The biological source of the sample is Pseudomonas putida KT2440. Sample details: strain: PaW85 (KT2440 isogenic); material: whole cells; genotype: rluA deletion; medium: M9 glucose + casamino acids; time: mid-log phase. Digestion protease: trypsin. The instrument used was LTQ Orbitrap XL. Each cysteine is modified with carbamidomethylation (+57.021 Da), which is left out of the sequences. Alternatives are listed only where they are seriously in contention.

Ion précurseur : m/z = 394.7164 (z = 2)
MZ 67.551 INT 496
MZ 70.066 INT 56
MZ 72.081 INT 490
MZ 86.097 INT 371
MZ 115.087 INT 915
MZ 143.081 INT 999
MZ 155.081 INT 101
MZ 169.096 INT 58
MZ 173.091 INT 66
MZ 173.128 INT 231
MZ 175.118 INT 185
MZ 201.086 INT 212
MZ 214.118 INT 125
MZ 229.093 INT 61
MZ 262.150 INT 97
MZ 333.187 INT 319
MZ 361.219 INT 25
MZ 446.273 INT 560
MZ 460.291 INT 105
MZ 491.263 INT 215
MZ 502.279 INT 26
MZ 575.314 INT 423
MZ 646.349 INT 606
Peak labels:
175.118  y1 +R
262.150  y2 +S
333.187  y3 +A
446.273  y4 +L
575.314  y5 +E
646.349  y6 +A
143.081  b2 +AA
214.118  b3 +A
115.087  a2
173.091  internal-AE-CO
201.086  internal-AE
86.097  imm L/I
Suggested sequence: AAAELASR - 85% or AAAEISAR - 15%
Formula: C32H57N11O12; Error: -0.7 ppm; Explained intensity: 72%; Bonds covered: 6 of 7; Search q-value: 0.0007; Source protein: ATP-dependent serine protease (clpA, Q88FS5); Protein's organism: Pseudomonas putida; Neutral mass: 787.418 Da; Order not fixed by the main ion series: none